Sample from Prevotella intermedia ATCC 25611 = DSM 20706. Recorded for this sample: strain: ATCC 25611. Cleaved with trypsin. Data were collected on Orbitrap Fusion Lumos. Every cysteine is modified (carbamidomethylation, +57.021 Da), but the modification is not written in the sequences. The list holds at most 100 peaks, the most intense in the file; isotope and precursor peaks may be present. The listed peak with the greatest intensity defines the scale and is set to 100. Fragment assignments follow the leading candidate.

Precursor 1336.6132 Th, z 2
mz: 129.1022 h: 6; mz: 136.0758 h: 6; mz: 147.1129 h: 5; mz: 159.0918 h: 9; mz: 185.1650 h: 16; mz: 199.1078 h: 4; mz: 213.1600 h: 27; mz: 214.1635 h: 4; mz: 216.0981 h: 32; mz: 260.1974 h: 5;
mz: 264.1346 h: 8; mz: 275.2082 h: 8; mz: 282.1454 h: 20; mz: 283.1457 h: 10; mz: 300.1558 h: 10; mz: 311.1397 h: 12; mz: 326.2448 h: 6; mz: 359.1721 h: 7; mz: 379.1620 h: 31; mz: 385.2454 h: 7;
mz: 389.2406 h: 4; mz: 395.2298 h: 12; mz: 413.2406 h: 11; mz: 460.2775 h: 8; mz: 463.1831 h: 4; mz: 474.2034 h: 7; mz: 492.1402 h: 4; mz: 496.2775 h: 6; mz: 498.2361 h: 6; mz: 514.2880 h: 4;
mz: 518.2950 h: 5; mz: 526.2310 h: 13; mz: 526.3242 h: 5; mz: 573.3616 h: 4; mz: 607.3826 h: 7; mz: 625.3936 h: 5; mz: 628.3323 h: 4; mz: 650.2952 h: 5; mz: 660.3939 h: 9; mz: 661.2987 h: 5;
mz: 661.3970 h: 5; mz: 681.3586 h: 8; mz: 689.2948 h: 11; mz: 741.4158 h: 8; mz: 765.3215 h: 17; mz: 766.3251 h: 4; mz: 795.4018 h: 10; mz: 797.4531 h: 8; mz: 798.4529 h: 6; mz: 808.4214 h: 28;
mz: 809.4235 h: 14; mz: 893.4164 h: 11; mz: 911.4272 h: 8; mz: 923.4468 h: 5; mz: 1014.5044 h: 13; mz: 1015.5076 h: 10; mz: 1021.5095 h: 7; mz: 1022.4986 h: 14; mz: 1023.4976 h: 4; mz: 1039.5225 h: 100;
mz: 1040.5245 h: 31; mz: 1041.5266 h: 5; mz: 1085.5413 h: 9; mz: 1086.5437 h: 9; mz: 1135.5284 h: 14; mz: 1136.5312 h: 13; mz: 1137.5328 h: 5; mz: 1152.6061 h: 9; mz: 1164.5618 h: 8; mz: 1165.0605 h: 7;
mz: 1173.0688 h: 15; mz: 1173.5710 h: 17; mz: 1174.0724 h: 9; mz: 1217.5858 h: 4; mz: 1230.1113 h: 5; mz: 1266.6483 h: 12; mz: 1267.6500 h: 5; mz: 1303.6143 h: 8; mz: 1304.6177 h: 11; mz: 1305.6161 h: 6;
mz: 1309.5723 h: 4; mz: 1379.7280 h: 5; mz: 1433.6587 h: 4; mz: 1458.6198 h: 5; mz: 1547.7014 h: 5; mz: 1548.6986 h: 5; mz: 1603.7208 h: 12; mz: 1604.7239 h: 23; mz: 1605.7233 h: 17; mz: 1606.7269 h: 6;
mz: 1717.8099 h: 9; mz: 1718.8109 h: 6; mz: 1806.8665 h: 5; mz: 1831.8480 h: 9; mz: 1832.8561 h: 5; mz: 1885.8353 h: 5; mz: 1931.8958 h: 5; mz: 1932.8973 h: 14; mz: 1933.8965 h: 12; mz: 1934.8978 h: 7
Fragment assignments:
- 147.1129: y1
- 275.2082: y2
- 518.2950: y4
- 681.3586: y5
- 795.4018: y6
- 1039.5225: y8
- 1152.6061: y9
- 1266.6483: y10
- 1379.7280: y11
- 216.0981: b2
- 379.1620: b3
- 526.2310: b4
- 689.2948: b5
- 129.1022: y1-H2O
- 1021.5095: y8-H2O
- 1022.4986: y8-NH3
- 1806.8665: y15-CH4SO
- 498.2361: a4
- 661.2987: a5
- 1304.6177: prec-CH4SO^2
- 359.1721: int PFN
- 474.2034: int YFY
- 492.1402: int DNDM[Oxidation]
- 650.2952: int PFNYQ
- 765.3215: int PFNYQD
- 136.0758: imm(Y)
- 766.3251: int PFNYQD+i
- 1023.4976: y8-NH3+i
- 1040.5245: y8+i
- 1041.5266: y8+2i
- 1267.6500: y10+i
Likeliest peptide: SQYFYIDNDM[Oxidation]INIPFNYQDKK (90%)
PTMs: oxidation on M10; Monoisotopic mass: 2671.2265 Da; Share of listed intensity explained: 39%; Bond coverage: 13 of 20; Precursor neutral mass: 2671.212 Da
Probably mixed in: LVLPTTITNLGNESMAGCHSLAEIK (2+, m/z 1335.19): b2 213.1600, y2 260.1974, b3 326.2448, y3 389.2406, y4 460.2775, y5 573.3616, b6 625.3936, y6 660.3939, y7 797.4531, y9 1014.5044, y10 1085.5413, y12 1303.6143, y15 1603.7208, y18 1931.8958